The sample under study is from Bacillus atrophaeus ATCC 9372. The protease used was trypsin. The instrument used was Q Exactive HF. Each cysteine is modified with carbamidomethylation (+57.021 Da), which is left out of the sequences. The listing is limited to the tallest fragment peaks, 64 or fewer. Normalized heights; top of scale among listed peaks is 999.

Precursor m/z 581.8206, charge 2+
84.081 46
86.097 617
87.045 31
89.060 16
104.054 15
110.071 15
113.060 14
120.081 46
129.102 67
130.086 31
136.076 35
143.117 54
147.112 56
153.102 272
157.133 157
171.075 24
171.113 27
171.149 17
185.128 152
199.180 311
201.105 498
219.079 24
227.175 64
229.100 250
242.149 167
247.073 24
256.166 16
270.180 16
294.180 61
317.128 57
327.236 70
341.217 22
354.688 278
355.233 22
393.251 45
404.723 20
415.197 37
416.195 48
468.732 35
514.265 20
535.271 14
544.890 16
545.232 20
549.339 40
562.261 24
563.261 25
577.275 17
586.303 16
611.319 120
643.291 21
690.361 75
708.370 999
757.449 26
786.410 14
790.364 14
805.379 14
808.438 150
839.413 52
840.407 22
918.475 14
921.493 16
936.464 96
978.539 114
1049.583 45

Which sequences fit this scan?
LIPMPPGYFK
Reliability: 99%

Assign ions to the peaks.
y1 147.112; y2 294.180; y4 514.265; y5 611.319; y6 708.370; y6^2+ 354.688; y7 839.413; y8 936.464; y8^2+ 468.732; b2 227.175; y1-18 129.102; y1-17 130.086; a2 199.180; int. PM-28 201.105; int. PM 229.100; int. PPGY 415.197; int. PPGYF 562.261; int. PMPPGY 643.291; imm. K-17 84.081; imm. L/I 86.097; imm. M 104.054; imm. F 120.081; imm. Y 136.076

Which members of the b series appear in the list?
b2.

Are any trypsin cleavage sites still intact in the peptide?
Missed cleavages: none.

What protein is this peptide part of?
Oligopeptide ABC transporter ATP-binding protein (BATR1942_03365, A0ABM5LUV5), residues 57 to 66.

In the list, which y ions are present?
y1, y2, y4, y5, y6, y7 and y8.